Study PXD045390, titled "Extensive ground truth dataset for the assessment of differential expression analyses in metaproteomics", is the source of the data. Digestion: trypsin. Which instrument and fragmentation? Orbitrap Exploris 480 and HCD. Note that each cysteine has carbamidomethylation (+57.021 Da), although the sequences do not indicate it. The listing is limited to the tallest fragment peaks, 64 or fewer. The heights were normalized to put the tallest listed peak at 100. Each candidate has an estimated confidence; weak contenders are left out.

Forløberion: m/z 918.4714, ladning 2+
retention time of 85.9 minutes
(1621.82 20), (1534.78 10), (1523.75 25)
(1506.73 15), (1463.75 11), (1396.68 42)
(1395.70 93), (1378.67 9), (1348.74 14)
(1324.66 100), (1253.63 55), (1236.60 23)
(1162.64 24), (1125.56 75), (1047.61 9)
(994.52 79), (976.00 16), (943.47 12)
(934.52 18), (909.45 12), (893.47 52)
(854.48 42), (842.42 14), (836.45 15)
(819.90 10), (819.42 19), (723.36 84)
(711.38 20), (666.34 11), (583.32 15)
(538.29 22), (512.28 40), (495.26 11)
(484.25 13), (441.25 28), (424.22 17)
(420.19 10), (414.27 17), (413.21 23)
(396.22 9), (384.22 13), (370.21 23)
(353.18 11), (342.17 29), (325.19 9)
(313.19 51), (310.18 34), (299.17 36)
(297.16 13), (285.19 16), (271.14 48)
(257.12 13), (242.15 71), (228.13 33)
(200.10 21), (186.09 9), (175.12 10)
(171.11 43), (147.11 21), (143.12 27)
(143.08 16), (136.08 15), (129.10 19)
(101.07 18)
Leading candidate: AVAAQAAQMTGIGQDIYK
Conf.: very strong, 99%
Theoretical neutral mass: 1834.9247 Da
Mass error: +1.9 ppm
Intensity explained: 79%
Bonds covered: 15 of 17
Peak identities: 1324.66 = y12, 1395.70 = y13, 723.36 = y6, 994.52 = y9, 1125.56 = y10, 242.15 = b3, 1253.63 = y11, 893.47 = y8, 313.19 = b4, 271.14 = int. AAQ, 171.11 = b2, 512.28 = b6, 299.17 = int. IGQ, 310.18 = y2, 228.13 = int. GIG, 342.17 = int. AAQA, 441.25 = b5, 143.12 = a2, 1523.75 = y14, 1236.60 = y11-NH3, 370.21 = int. VAAQ, 538.29 = y4, 200.10 = int. AQ, 147.11 = y1, 711.38 = b8, 819.42 = y7-NH3, 129.10 = y1-H2O, 101.07 = imm. Q, 424.22 = b5-NH3, 143.08 = int. AA, 285.19 = a4, 583.32 = b7, 1506.73 = y14-NH3, 836.45 = y7, 136.08 = imm. Y, 842.42 = b9, 943.47 = b10, 495.26 = b6-NH3, 666.34 = y5, 1378.67 = y13-NH3, 186.09 = int. GQ